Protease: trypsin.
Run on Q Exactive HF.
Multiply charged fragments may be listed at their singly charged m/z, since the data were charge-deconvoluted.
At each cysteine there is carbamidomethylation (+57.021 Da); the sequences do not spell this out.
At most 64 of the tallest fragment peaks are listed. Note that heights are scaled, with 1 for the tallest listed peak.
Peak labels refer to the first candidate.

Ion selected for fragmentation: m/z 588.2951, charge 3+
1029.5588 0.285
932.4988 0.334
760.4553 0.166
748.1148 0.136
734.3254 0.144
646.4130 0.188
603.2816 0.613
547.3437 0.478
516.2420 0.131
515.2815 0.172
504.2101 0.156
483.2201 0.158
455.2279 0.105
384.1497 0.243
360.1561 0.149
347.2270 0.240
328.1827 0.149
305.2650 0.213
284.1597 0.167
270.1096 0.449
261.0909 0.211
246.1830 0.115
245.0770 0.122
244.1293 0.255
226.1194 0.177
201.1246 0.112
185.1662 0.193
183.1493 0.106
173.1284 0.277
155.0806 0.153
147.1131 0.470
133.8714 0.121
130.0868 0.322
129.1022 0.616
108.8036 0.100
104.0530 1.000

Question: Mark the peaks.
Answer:
m/z 147.1131: y1 +K
m/z 246.1830: y2 +V
m/z 347.2270: y3 +T
m/z 547.3437: y5 +SI
m/z 646.4130: y6 +V
m/z 760.4553: y7 +N
m/z 932.4988: y9 +GD
m/z 1029.5588: y10 +P
m/z 515.2815: y10^2+
m/z 244.1293: b2 +DK
m/z 504.2101: b4 +EM
m/z 603.2816: b5 +V
m/z 734.3254: b6 +M
m/z 129.1022: y1-H2O
m/z 130.0868: y1-NH3
m/z 226.1194: b2-H2O
m/z 155.0806: internal PG
m/z 173.1284: internal SI-CO
m/z 201.1246: internal SI
m/z 261.0909: internal EM
m/z 270.1096: internal PGD
m/z 360.1561: internal EMV
m/z 384.1497: internal PGDN
m/z 483.2201: internal PGDNV
m/z 104.0530: imm(M)

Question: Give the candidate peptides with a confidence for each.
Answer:
#1 DKEMVMPGDNVSITVK (0.99)

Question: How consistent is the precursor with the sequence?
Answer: Using the theoretical m/z of 588.2953, one obtains an error of -0.4 ppm.

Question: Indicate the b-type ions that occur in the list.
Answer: b2, b4, b5 and b6.

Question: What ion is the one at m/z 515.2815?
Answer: m/z: 515.2815 | Ion: y10^2+ | Description: the last 10 residues (PGDNVSITVK), charge 2+